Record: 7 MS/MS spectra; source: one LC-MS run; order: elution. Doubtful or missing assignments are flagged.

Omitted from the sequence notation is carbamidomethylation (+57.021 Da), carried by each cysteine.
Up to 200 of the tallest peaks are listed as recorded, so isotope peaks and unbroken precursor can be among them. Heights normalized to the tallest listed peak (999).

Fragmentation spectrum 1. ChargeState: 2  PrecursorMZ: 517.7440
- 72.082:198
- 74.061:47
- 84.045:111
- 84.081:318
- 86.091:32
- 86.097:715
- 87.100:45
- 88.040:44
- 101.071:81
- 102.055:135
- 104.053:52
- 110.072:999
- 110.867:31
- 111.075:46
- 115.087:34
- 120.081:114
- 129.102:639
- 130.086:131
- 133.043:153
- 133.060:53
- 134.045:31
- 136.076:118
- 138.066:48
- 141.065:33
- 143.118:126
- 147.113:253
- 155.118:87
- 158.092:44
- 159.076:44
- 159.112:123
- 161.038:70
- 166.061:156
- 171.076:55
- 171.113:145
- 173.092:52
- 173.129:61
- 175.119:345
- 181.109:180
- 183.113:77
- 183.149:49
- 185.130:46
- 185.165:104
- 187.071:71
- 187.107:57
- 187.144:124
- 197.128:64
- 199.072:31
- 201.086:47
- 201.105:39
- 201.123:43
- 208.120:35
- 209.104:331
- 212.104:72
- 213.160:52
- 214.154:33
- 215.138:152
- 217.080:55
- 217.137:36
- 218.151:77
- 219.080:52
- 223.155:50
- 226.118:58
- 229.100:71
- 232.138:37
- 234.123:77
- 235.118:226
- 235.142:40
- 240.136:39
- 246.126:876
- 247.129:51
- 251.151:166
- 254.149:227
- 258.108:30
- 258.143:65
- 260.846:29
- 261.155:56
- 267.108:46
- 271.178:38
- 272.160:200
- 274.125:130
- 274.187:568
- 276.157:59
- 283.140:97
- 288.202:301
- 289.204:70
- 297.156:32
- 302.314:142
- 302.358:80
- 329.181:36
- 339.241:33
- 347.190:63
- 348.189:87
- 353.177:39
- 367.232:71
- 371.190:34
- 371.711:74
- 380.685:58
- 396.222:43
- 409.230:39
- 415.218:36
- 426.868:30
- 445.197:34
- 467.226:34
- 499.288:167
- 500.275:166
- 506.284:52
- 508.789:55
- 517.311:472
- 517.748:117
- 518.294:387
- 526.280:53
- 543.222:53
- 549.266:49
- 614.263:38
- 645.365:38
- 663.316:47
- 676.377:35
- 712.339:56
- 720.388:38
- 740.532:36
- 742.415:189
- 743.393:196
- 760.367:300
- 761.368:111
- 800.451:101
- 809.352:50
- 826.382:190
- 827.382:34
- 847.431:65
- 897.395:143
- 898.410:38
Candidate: HANGEFFGR 99%
Bonds covered: 5 of 8; Precursor neutral mass: 1033.473 Da
Peak assignments: 110.072 is imm H, 175.119 is y1, 209.104 is b2, 826.382 is y7, 181.109 is a2, 102.055 is imm E, 120.081 is imm F, 84.045 is imm E-H2O, 712.339 is y6, 526.280 is y4, 809.352 is y7-NH3, 111.075 is imm H isotope, 158.092 is y1-NH3, 232.138 is y2, 827.382 is y7 isotope

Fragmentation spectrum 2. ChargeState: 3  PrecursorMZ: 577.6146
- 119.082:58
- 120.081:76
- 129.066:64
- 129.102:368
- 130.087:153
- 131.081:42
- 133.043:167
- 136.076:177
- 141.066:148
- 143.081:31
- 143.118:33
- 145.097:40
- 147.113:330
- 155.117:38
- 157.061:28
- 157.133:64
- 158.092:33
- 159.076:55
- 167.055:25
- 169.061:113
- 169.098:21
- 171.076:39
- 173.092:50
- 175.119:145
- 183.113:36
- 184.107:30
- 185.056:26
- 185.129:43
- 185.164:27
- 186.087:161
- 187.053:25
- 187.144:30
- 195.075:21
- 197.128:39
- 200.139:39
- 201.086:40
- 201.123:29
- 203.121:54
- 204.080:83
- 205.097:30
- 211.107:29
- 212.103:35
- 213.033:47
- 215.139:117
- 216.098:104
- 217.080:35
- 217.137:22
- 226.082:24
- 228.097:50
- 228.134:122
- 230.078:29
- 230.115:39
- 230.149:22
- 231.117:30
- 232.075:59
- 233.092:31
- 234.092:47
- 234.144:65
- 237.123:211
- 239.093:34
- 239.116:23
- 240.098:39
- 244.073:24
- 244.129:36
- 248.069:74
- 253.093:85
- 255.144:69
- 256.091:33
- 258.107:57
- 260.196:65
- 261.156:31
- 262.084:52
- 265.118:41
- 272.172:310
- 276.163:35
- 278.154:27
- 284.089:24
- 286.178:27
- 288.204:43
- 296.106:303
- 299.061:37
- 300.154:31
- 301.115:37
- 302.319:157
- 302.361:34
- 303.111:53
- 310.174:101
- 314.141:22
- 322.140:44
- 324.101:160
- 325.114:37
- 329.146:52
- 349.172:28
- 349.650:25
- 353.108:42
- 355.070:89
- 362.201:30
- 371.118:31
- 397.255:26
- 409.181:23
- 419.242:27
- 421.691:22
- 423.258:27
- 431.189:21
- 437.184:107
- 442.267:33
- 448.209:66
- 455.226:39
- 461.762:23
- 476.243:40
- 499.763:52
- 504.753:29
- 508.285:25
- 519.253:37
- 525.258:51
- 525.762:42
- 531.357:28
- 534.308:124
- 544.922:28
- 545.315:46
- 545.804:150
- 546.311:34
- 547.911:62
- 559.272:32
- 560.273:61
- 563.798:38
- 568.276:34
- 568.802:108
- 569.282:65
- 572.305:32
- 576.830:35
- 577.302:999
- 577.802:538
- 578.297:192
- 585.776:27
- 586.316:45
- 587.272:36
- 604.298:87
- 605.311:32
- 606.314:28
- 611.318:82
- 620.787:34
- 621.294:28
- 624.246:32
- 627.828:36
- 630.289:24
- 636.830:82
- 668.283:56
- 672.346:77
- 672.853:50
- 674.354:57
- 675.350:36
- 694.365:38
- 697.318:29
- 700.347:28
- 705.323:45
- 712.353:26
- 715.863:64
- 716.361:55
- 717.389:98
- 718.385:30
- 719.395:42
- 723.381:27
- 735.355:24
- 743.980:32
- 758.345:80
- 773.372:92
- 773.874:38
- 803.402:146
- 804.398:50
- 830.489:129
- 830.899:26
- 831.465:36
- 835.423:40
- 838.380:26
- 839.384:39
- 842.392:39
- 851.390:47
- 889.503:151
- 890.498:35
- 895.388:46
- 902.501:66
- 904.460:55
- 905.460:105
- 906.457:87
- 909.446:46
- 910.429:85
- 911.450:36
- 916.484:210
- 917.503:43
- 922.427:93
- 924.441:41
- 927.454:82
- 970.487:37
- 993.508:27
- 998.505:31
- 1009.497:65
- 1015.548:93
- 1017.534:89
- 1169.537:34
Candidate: ANDSAEQVIEEQNRK 99%
Bonds covered: 11 of 14; Precursor neutral mass: 1729.822 Da
Peak assignments: 129.102 is y1-H2O, 147.113 is y1, 916.484 is y7, 186.087 is b2, 130.087 is y1-NH3, 803.402 is y6, 169.061 is b2-NH3, 1015.548 is y8, 773.372 is y13^2, 910.429 is b9-H2O, 636.830 is y10^2, 672.346 is y11^2, 715.863 is y12^2, 674.354 is y5, 716.361 is y12^2 isotope, 499.763 is y8-NH3^2, 672.853 is y11^2 isotope, 804.398 is y6 isotope, 545.315 is y4, 773.874 is y13^2 isotope, 563.798 is y9-NH3^2, 301.115 is b3, 627.828 is y10-H2O^2, 158.092 is a2, 572.305 is y9^2, 371.118 is b4-NH3, 508.285 is y8^2, 284.089 is b3-NH3

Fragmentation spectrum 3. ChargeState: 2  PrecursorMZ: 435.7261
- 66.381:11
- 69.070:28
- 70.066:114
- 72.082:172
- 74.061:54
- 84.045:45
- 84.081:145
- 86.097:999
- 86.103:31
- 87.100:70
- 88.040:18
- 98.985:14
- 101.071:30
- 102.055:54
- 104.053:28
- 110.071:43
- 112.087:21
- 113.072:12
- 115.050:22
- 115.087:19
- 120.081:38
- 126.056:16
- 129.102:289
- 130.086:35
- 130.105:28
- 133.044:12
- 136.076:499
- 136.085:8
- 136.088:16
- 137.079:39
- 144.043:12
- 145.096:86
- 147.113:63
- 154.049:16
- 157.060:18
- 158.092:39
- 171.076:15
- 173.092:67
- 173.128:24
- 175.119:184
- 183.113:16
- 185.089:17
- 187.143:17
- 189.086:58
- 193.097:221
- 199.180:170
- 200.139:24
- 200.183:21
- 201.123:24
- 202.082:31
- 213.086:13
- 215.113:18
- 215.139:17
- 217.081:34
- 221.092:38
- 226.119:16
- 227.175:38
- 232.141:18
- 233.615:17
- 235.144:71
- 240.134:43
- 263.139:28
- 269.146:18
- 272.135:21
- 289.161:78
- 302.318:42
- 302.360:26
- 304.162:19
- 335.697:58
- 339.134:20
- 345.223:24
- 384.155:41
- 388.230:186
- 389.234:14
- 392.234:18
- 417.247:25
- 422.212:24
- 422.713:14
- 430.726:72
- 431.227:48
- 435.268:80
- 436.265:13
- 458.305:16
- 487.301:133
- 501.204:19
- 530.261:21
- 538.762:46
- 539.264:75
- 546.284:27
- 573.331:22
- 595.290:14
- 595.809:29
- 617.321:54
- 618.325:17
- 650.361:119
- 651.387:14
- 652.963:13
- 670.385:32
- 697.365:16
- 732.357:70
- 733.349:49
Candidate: GYYVVGGR 99%
Bonds covered: 6 of 7; Precursor neutral mass: 869.438 Da
Peak assignments: 136.076 is imm Y, 193.097 is a2, 388.230 is y4, 175.119 is y1, 72.082 is imm V, 487.301 is y5, 650.361 is y6, 289.161 is y3, 384.155 is b3, 137.079 is imm Y isotope, 158.092 is y1-NH3, 221.092 is b2, 272.135 is y3-NH3, 112.087 is imm R-NH3, 232.141 is y2, 215.113 is y2-NH3, 389.234 is y4 isotope

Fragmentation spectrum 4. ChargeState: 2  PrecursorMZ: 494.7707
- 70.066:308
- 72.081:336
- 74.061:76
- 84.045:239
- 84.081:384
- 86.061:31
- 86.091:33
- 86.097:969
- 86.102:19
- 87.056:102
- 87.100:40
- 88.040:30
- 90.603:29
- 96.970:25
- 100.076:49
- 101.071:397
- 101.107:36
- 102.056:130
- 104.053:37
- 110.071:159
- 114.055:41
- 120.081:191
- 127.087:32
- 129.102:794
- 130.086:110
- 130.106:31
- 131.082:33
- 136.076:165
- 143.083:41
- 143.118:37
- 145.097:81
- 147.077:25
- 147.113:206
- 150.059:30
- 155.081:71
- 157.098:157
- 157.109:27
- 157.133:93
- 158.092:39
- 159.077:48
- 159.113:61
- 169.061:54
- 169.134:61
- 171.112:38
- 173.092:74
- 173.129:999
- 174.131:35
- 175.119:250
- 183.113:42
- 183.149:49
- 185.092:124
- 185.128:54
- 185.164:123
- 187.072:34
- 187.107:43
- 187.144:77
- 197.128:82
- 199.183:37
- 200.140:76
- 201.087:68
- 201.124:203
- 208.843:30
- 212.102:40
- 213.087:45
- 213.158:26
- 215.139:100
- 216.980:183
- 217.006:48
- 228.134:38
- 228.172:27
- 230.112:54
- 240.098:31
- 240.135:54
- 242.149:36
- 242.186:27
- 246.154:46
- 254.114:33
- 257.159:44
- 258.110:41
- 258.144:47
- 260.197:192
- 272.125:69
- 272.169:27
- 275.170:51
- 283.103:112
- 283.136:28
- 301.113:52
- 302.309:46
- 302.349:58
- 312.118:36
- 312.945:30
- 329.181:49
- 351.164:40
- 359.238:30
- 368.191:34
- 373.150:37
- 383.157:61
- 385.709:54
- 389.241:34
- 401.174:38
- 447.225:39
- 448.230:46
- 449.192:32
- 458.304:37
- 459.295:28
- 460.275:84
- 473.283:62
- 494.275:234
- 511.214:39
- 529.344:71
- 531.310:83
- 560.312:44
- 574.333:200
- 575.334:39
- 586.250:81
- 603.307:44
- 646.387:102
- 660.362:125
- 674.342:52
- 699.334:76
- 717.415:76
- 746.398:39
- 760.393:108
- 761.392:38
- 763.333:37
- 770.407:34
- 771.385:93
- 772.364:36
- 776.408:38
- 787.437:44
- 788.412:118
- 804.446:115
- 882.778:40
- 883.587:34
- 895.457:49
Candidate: SLQEAAELK 99%
Bonds covered: 7 of 8; Precursor neutral mass: 987.527 Da
Peak assignments: 173.129 is a2, 86.097 is imm L/I, 129.102 is y1-H2O, 101.071 is imm Q, 84.081 is imm K-NH3, 84.045 is imm E-H2O, 147.113 is y1, 201.124 is b2, 260.197 is y2, 102.056 is imm E, 660.362 is y6, 788.412 is y7, 130.086 is y1-NH3, 771.385 is y7-NH3, 460.275 is y4, 531.310 is y5, 272.125 is int. EAA, 385.709 is y7-H2O^2, 329.181 is b3, 257.159 is y5-H2O^2, 183.113 is b2-H2O, 87.100 is imm L/I isotope, 101.107 is imm K, 174.131 is a2 isotope, 389.241 is y3, 770.407 is y7-H2O, 254.114 is int. EAA-H2O, 130.106 is y1-H2O isotope, 242.186 is y2-H2O
Likely interfering peptide: EGNITNLAR, charge 2, m/z 494.26; its peaks: 175.119 is y1, 187.072 is b2, 246.154 is y2, 301.113 is b3, 359.238 is y3, 473.283 is y4, 574.333 is y5

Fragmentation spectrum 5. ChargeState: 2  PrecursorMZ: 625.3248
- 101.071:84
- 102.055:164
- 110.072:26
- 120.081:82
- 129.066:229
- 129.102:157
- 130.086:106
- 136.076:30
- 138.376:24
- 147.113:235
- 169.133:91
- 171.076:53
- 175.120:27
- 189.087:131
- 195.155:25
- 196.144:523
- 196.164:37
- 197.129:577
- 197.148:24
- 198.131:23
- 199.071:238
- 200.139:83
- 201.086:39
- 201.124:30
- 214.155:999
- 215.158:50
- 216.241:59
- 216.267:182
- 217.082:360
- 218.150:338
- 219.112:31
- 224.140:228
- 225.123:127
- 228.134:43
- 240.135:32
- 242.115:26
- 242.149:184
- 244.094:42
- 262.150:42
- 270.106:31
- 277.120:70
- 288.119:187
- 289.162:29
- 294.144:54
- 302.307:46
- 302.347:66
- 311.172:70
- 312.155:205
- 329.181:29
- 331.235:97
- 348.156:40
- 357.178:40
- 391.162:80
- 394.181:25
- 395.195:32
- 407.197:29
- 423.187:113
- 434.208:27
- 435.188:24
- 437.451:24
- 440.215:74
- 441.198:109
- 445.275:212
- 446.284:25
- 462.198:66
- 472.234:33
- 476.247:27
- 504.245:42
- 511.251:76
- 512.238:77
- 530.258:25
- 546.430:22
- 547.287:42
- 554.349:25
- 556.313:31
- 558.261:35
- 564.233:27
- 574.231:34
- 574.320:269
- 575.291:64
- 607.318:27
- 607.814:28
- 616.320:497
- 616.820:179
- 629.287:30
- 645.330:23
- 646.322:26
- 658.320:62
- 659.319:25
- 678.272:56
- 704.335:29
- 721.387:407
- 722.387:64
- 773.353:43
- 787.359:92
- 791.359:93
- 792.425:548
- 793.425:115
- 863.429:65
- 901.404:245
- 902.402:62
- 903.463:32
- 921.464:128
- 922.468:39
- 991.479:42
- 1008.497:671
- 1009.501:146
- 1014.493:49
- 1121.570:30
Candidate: QISEAFENLAK 50%; QISEAFENIAK 50%
Precursor neutral mass: 1248.635 Da
Peak assignments (best match): 214.155 is a2, 1008.497 is y9, 792.425 is y7, 616.320 is p-H2O^2, 721.387 is y6, 217.082 is int. SE, 218.150 is y2, 574.320 is y5, 901.404 is b8-H2O, 199.071 is int. SE-H2O, 147.113 is y1, 224.140 is b2-H2O, 445.275 is y4, 312.155 is b3-NH3, 288.119 is int. SEA, 242.149 is b2, 616.820 is p-H2O^2 isotope, 102.055 is imm E, 129.102 is y1-H2O, 1009.501 is y9 isotope, 189.087 is int. SE-CO, 921.464 is y8, 225.123 is b2-NH3, 793.425 is y7 isotope, 441.198 is b4-NH3, 130.086 is y1-NH3, 331.235 is y3, 787.359 is b7-H2O, 101.071 is a1, 200.139 is y2-H2O, 120.081 is imm F, 391.162 is int. FEN, 512.238 is b5-NH3, 511.251 is b5-H2O, 440.215 is b4-H2O, 277.120 is int. FE, 311.172 is b3-H2O, 462.198 is int. AFEN, 722.387 is y6 isotope, 658.320 is b6-H2O, 902.402 is b8-H2O isotope, 215.158 is a2 isotope, 1014.493 is b9-H2O, 228.134 is int. NL, 504.245 is int. FENL, 244.094 is int. EN, 991.479 is y9-NH3, 357.178 is int. ENL, 348.156 is int. EAF, 922.468 is y8 isotope, 201.086 is int. EA, 903.463 is y8-H2O, 270.106 is int. SEA-H2O, 556.313 is y5-H2O, 219.112 is int. AF, 201.124 is y2-NH3, 1121.570 is y10, 329.181 is b3, 659.319 is b6-H2O isotope, 435.188 is int. SEAF

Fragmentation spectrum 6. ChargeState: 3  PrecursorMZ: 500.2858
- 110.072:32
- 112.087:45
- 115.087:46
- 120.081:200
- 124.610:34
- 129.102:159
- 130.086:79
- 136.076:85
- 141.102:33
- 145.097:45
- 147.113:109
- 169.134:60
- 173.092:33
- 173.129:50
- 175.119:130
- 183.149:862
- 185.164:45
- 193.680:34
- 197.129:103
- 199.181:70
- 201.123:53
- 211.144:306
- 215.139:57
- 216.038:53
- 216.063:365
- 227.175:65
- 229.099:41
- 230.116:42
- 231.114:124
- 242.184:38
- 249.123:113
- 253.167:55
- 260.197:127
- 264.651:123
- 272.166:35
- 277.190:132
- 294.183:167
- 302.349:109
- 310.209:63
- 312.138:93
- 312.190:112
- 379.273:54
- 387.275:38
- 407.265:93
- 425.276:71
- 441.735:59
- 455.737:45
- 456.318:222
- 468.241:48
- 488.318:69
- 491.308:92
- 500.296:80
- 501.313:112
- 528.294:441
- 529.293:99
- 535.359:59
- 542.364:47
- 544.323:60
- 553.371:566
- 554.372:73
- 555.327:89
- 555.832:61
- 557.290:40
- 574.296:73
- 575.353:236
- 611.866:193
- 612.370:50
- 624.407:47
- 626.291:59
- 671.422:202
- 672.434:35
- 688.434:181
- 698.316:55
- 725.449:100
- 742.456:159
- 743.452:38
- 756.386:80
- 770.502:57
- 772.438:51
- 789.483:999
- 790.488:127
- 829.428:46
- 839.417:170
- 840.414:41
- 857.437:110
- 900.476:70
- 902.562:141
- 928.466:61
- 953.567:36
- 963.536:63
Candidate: EFLRPMTAPPVLK 99%
Bonds covered: 8 of 12; Precursor neutral mass: 1497.836 Da
Peak assignments: 553.371 is y5, 528.294 is b4-H2O, 456.318 is y4, 120.081 is imm F, 611.866 is y11^2, 294.183 is int. PPV, 129.102 is y1-H2O, 277.190 is y5^2, 260.197 is y2, 264.651 is b4-H2O^2, 249.123 is a2, 857.437 is b7-H2O, 147.113 is y1, 725.449 is y7, 529.293 is b4-H2O isotope, 407.265 is int. PPVL, 555.327 is y10^2, 756.386 is b6-H2O, 130.086 is y1-NH3, 554.372 is y5 isotope, 555.832 is y10^2 isotope, 928.466 is b8-H2O, 612.370 is y11^2 isotope, 624.407 is y6, 112.087 is imm R-NH3, 242.184 is y2-H2O
Likely interfering peptide: PITISTVLR, charge 2, m/z 500.31; its peaks: 175.119 is y1, 211.144 is b2, 312.190 is b3, 425.276 is b4, 488.318 is y4, 575.353 is y5, 688.434 is y6, 789.483 is y7, 902.562 is y8

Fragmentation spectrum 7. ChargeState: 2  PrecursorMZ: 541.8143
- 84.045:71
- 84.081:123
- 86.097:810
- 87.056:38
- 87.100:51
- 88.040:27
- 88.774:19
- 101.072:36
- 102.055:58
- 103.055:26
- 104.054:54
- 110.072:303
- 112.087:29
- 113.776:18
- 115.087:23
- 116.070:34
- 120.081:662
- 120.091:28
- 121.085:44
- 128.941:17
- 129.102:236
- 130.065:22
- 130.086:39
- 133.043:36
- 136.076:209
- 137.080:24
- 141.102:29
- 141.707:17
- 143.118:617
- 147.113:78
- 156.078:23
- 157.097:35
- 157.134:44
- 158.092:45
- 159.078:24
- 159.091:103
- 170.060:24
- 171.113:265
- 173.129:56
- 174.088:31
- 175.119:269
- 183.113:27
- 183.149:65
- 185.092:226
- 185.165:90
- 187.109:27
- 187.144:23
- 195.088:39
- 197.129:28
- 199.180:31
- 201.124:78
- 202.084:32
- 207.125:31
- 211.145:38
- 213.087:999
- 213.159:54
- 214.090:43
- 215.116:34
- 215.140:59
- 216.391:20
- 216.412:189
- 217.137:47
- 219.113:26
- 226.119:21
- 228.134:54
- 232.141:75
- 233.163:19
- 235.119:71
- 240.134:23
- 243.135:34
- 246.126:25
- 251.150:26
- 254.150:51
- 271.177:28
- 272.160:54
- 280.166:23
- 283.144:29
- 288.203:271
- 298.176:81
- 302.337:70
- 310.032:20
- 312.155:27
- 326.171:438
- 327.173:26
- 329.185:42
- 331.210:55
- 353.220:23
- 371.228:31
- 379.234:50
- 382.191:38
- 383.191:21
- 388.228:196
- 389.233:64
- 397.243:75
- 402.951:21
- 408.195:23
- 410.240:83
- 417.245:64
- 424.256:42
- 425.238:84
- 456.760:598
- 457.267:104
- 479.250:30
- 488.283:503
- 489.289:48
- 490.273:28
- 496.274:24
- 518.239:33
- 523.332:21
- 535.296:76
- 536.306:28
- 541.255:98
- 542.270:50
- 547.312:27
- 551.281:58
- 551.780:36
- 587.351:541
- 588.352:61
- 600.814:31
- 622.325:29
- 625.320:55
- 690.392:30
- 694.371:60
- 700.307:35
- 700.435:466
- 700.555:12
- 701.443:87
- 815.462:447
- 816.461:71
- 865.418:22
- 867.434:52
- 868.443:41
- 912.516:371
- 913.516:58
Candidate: AVPDIVAELR 99%
Bonds covered: 8 of 9; Taxon: Giardia duodenalis; Precursor neutral mass: 1081.614 Da
Peak assignments: 213.087 is int. PD, 86.097 is imm L/I, 143.118 is a2, 456.760 is y8^2, 587.351 is y5, 488.283 is y4, 700.435 is y6, 815.462 is y7, 326.171 is int. PDI, 912.516 is y8, 288.203 is y2, 175.119 is y1, 171.113 is b2, 185.092 is int. PD-CO, 457.267 is y8^2 isotope, 185.165 is int. IV-CO, 701.443 is y6 isotope, 425.238 is int. VPDI, 84.045 is imm E-H2O, 816.461 is y7 isotope, 417.245 is y3, 588.352 is y5 isotope, 215.140 is int. EL-CO, 913.516 is y8 isotope, 102.055 is imm E, 625.320 is int. PDIVAE, 213.159 is int. IV, 87.100 is imm L/I isotope, 489.289 is y4 isotope, 158.092 is y1-NH3, 214.090 is int. PD isotope, 243.135 is int. EL, 112.087 is imm R-NH3, 197.129 is int. VP, 271.177 is y2-NH3, 88.040 is imm D, 312.155 is int. VPD, 327.173 is int. PDI isotope, 496.274 is b5

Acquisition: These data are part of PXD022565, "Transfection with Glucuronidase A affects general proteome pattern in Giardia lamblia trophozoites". organism=Giardia duodenalis assemblage B. Sample conditions: strain: WBC6; material: trophozoites; genotype: wild type (untransfected); medium: modified TYI-S-33. The proteins had been digested by trypsin. MS/MS on Q Exactive HF, fragmentation by HCD.